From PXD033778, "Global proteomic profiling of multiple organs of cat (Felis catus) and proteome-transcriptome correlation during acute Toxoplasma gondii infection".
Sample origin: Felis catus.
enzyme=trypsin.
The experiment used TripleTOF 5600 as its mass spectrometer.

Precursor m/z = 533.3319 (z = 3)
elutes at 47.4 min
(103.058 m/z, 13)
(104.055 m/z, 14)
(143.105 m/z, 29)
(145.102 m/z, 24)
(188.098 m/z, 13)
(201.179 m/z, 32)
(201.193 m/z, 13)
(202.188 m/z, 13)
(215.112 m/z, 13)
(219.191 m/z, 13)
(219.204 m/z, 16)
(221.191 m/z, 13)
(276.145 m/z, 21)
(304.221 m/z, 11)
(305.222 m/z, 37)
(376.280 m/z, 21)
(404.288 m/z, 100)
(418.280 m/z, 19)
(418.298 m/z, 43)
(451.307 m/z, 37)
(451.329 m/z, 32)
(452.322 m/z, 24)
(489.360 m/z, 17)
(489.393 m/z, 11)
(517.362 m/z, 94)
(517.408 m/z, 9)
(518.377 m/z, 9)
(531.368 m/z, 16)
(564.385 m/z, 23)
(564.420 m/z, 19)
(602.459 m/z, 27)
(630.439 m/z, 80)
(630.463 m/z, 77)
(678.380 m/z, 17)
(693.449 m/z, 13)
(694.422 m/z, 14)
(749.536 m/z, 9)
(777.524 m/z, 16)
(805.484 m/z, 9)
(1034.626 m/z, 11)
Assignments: {"451.329": "y1", "693.449": "y3", "404.288": "b1", "517.362": "b2", "630.439": "b3", "777.524": "b4", "1034.626": "b6", "376.280": "a1", "602.459": "a3"}
Putative peptide: (itraq8)-VLLFQELK(itraq8) 0.90
PTMs: an iTRAQ 8-plex tag on the N-terminus and an iTRAQ 8-plex tag on K8
Formula: C62[13C]14H128N16[15N]2O18
Theoretical neutral mass: 1597.0064 Da
Backbone bonds with an ion: 7 of 7
Protein's organism: Felis catus
Measured neutral mass: 1596.974 Da
Order not fixed by the main ion series: none